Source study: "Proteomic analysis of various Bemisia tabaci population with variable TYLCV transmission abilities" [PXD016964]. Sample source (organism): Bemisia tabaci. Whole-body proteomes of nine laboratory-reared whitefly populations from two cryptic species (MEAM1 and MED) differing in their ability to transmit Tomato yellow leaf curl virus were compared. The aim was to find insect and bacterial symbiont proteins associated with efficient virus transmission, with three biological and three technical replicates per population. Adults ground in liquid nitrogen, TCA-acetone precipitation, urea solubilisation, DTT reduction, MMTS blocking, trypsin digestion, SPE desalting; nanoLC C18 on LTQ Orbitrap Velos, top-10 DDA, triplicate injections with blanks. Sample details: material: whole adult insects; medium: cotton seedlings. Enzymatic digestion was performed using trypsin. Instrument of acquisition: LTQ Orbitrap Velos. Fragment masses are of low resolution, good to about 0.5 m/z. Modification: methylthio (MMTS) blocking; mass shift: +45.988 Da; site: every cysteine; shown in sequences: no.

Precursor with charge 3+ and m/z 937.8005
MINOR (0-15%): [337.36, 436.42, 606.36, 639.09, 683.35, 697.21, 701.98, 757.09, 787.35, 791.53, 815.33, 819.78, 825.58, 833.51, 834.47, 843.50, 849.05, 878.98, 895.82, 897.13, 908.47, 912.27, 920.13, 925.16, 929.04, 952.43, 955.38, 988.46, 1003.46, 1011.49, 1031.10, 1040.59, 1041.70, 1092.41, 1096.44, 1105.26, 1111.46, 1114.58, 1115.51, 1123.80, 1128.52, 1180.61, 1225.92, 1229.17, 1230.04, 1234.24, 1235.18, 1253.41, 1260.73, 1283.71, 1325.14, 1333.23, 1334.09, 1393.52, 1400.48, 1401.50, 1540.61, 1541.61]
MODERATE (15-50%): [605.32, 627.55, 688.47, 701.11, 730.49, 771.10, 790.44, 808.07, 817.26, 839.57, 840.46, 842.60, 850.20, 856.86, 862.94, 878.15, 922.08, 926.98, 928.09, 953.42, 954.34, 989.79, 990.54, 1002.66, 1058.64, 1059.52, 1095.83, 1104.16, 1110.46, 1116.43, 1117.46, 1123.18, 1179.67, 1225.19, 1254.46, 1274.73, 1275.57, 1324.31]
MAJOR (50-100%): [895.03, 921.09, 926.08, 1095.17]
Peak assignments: y5 605.32, y5 M+1 606.36, b13-H2O++ 697.21, y7 790.44, y7 M+1 791.53, b7-H2O 815.33, y21+++ 819.78, b7 or y14-H2O++ 833.51, b15-H2O++ 839.57, y14++ 842.60, y15++ 878.15, y23+++ 895.03, b16-H2O++ or y16++ 921.09, b8-H2O 952.43, y8 953.42, y8 M+1 954.34, y17++ 989.79, b17++ 1011.49, b18-H2O++ 1031.10, y18++ 1058.64, b19-H2O++ 1095.17, b19++ 1104.16, b10-H2O 1110.46, y9 1116.43, y9 M+1 1117.46, y19++ 1123.18, b10 1128.52, y20++ 1179.67, y21++ 1229.17, b21++ 1234.24, y10 1253.41, b22-H2O++ 1274.73, b22++ 1283.71, b23-H2O++ 1324.31, b23++ 1333.23, b13-H2O 1393.52, y11 1400.48
Peptide call: EPQVLEHHSAPSVFHYYGQPYVVK (secure, 99%)
PTMs: none | Theoretical neutral mass: 2810.3816 Da | Bonds covered: 17 of 23 | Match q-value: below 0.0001 | Protein: Cuticular protein (BEMITA_LOCUS8141, A0A9P0F2L7) | Organism: Bemisia tabaci | Observed mass: 2810.380 Da